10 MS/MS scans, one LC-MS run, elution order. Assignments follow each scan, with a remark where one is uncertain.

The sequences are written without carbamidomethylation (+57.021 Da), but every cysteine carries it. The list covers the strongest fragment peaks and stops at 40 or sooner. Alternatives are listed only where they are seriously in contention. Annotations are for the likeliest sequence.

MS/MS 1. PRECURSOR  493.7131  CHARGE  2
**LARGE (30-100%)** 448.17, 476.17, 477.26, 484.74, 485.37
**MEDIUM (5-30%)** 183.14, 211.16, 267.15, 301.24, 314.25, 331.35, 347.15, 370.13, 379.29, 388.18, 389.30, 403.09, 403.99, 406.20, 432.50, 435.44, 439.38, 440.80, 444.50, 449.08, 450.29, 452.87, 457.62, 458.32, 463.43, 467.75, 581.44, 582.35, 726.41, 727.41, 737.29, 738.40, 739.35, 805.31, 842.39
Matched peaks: y5+ = 581.44 | y8+ +SSS = 842.39 | y9++ +G = 450.29 | b5+ = 406.20 | b6+ +G = 463.43 | b9+ +ADR = 805.31 | y7-H2O+ = 737.29 | y7-NH3+ = 738.40 | b4-H2O+ = 301.24 | b5-H2O+ = 388.18 | prec-H2O++ = 484.74 | y5+ 13C = 582.35
Peptide matches:
- SGSSSGADRY	fairly high, 95%
Modified residues: none | From protein: Immunoglobulin lambda variable 4-60 (IGLV4-60, A0A075B6I1) | Residues: 88-97 | Precursor neutral mass: 985.412 Da

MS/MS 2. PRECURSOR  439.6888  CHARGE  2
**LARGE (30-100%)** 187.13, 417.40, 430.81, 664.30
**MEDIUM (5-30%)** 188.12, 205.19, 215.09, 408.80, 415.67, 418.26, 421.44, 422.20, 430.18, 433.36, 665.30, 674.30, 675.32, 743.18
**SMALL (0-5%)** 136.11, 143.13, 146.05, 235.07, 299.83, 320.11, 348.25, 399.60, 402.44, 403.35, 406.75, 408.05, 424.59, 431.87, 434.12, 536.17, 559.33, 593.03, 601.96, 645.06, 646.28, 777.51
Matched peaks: nothing assigned
Peptide matches: unassigned
Precursor neutral mass: 877.363 Da

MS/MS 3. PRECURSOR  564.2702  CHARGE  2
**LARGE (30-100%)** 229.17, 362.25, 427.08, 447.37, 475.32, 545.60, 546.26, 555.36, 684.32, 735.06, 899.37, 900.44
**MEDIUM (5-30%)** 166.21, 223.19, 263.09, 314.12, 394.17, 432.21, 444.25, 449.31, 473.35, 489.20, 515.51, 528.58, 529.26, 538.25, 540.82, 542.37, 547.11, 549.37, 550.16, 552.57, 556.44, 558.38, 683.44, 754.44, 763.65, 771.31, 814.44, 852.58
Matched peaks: y2+ +PL = 229.17 | y4+ +SQ = 444.25 | y8+ = 814.44 | b3+ +AQN = 314.12 | b7+ = 684.32 | b8+ +S = 771.31 | b9+ +Q = 899.37 | b4-NH3+ = 394.17 | b6-NH3+ = 538.25 | b9+ 13C = 900.44
Peptide matches:
- AQNPSGESQPL	fairly high, 95%
Modified residues: none | From protein: Fibronectin (FN1, P02751) | Residues: 1705-1715 | Precursor neutral mass: 1126.526 Da

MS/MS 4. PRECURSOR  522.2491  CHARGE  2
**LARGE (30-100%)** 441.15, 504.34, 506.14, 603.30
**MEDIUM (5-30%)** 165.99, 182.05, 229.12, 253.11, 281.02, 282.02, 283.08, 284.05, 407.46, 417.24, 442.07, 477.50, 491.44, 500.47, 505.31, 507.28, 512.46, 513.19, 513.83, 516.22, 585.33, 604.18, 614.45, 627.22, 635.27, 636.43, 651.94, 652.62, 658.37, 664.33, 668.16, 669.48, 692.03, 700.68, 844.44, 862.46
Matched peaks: y1+ +Y = 182.05 | y2+ +A = 253.11 | y4+ +ST = 441.15 | y6+ +SV = 627.22 | b4+ = 417.24 | b5+ +S = 504.34 | b6+ +V = 603.30 | b9+ +STA = 862.46 | b6-H2O+ = 585.33 | b9-H2O+ = 844.44 | prec-H2O++ = 513.19 | y4+ 13C = 442.07 | b5+ 13C = 505.31 | b6+ 13C = 604.18
Peptide matches:
- SLDTSVSTAY	fairly high, 95%
Modified residues: none | From protein: Immunoglobulin heavy variable 7-4-1 (IGHV7-4-1, A0A0J9YVY3) | Residues: 90-99 | Precursor neutral mass: 1042.484 Da

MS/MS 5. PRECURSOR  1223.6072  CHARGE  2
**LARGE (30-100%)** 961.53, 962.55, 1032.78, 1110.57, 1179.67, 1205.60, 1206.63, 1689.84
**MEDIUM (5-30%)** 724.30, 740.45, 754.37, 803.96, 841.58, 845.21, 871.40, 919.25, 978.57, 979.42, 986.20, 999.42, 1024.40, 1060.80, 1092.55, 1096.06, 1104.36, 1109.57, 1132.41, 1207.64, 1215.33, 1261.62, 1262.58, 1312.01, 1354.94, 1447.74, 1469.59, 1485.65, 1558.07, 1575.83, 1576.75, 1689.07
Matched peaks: nothing assigned
Peptide matches: no reliable match
Precursor neutral mass: 2445.200 Da

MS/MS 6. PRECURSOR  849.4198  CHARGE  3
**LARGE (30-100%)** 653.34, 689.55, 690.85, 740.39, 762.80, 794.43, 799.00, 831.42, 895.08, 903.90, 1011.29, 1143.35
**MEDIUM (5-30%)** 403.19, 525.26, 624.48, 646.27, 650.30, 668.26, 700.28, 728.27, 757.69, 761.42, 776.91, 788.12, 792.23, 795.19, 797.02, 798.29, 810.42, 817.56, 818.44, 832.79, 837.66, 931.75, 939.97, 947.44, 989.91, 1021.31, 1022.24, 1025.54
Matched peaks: y5+ = 525.26 | y6+ +K = 653.34 | y7+ +S = 740.39 | y10+ +ATL = 1025.54 | y18++ = 939.97 | y22++ = 1143.35 | y22+++ = 762.80 | b6+ = 668.26 | b14++ = 761.42 | b15++ +A = 797.02 | b17++ +TL = 903.90 | b18++ +S = 947.44 | b19++ +K = 1011.29 | b23+++ = 794.43 | b6-H2O+ = 650.30 | b15-H2O++ = 788.12 | b17-H2O++ = 895.08
Peptide matches:
- TCTAAYPESKTPLTATLSKSGNTF	fairly high, 90%
Modified residues: only the fixed ones | From protein: Immunoglobulin heavy constant alpha 1 (IGHA1, P01876) | Residues: 203-226 | Precursor neutral mass: 2545.238 Da

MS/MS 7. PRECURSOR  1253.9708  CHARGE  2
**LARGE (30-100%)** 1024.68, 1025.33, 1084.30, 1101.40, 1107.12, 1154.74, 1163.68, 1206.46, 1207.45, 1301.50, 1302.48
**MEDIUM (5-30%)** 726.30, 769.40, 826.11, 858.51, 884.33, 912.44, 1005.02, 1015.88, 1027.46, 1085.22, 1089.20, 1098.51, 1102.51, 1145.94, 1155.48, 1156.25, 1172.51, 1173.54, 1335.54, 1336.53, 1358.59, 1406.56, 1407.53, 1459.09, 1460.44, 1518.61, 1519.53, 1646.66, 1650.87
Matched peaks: y10+ = 1206.46 | y11+ +E = 1335.54 | y12+ +A = 1406.56 | b7+ = 769.40 | b8+ +D = 884.33 | b10+ +GC = 1101.40 | b11+ +A = 1172.51 | b12+ +E = 1301.50 | b13+ +G = 1358.59 | b14+ +C = 1518.61 | b15+ +Q = 1646.66 | b11-NH3+ = 1155.48 | b10+ 13C = 1102.51 | b11+ 13C = 1173.54 | y10+ 13C = 1207.45 | b12+ 13C = 1302.48 | y11+ 13C = 1336.53 | y12+ 13C = 1407.53 | b14+ 13C = 1519.53
Peptide matches:
- SAPPQCQDGCAEGCQCDSGFLY	fairly high, 90%
Modified residues: only the fixed ones | From protein: IgGFc-binding protein (FCGBP, Q9Y6R7) | Residues: 1553-1574 | Precursor neutral mass: 2505.927 Da

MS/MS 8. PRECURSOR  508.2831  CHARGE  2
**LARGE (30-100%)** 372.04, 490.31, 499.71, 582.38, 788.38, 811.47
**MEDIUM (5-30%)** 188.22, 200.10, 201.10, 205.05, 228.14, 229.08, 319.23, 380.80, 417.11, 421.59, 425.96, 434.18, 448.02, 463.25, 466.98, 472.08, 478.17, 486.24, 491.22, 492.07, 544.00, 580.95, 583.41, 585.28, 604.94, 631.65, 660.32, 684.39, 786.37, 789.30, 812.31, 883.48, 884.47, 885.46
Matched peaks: y1+ +W = 205.05 | y2+ +N = 319.23 | y3+ +D = 434.18 | y5+ +LL = 660.32 | y6+ +K = 788.38 | b2+ +NL = 228.14 | b5+ +KLL = 582.38 | b7+ +DN = 811.47 | y3-NH3+ = 417.11 | y7-H2O+ = 883.48 | y7-NH3+ = 884.47 | a2+ = 200.10 | b5+ 13C = 583.41 | y6+ 13C = 789.30 | b7+ 13C = 812.31 | y7-NH3+ 13C = 885.46
Peptide matches:
- NLKLLDNW	fairly high, 90%
Modified residues: none | Precursor neutral mass: 1014.552 Da

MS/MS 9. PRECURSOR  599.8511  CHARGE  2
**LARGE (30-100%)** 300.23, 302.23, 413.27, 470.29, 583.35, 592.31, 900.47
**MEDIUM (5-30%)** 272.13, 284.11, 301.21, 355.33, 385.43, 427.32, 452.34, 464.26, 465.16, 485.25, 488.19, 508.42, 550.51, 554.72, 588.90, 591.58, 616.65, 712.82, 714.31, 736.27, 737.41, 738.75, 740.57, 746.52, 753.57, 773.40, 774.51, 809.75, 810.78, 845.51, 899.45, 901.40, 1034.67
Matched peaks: nothing assigned
Peptide matches: unknown
Precursor neutral mass: 1197.688 Da

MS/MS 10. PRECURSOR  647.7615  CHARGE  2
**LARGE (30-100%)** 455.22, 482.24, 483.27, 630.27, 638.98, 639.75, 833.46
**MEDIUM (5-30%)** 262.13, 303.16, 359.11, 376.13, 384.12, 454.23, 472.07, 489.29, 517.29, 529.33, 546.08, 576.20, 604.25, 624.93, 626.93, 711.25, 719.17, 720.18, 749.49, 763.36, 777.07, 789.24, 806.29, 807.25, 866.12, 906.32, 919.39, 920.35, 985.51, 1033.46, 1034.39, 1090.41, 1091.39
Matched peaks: y4+ = 576.20 | y6+ +DD = 806.29 | y7+ +I = 919.39 | b3+ +EMD = 376.13 | b4+ +I = 489.29 | b5+ +D = 604.25 | b6+ +D = 719.17 | prec-H2O++ = 638.98
Peptide matches:
- EMDIDDEWEL	medium, 80%
- CTNSSQQHFW	very low, 5%
- anything else	very low, 15%
Precursor neutral mass: 1293.508 Da

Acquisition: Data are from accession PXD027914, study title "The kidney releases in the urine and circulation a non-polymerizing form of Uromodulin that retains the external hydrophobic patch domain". The sample material stems from Homo sapiens. Sample conditions: method: Orbitrap Fusion Lumos, chymotrypsin digest, CID. Enzyme: chymotrypsin. The peptide ions were fragmented by CID. Fragment m/z values are accurate only to about 0.5.